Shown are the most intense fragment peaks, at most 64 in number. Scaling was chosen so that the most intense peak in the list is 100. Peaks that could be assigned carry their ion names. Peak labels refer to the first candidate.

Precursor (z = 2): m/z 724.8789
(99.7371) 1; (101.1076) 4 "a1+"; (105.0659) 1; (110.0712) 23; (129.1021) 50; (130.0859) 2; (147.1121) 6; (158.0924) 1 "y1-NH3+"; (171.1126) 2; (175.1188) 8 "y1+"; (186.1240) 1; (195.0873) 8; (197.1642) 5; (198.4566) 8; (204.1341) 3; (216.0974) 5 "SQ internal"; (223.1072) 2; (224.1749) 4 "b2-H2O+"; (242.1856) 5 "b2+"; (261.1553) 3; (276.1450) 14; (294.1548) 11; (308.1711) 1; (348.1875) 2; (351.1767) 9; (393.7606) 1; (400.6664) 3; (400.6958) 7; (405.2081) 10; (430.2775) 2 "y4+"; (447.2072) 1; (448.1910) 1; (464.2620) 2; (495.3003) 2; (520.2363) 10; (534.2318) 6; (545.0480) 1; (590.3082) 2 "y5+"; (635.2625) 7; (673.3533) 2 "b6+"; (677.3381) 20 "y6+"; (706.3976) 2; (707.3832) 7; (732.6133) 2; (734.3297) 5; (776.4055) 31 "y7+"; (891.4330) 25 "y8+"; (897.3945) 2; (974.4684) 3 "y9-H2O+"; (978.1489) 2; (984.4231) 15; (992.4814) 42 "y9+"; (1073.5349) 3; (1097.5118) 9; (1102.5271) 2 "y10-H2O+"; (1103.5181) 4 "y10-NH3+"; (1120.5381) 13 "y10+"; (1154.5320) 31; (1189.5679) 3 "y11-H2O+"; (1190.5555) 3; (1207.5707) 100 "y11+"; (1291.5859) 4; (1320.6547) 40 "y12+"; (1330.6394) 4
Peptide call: KLSQTDVSC(+57.02)AALR - 99%
Modifications: carbamidomethylation on C9
Mass error: -1.4 ppm
Intensity explained: 52%
Precursor neutral mass: 1447.743 Da
Order not fixed by the main ion series: A10-L12
Probable co-eluting peptide: GVHGLSYVDDGSGGK (2+, m/z 724.34): y1+ 147.1121, y2+ 204.1341, y3+ 261.1553, b3+ 294.1548, y4+ 348.1875, b4+ 351.1767, y5+ 405.2081, b5+ 464.2620, y6+ 520.2363, y7+ 635.2625, y8+ 734.3297, y9+ 897.3945, y10+ 984.4231, y11+ 1097.5118, y12+ 1154.5320, y13+ 1291.5859

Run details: Source organism: Schistosoma mansoni. Recorded for this sample: material: esophageal fragment of adult worm; time: adult, 45 days after mouse infection. The peptides come from proteins digested with trypsin. The mass spectrometer used for acquisition was Q Exactive HF.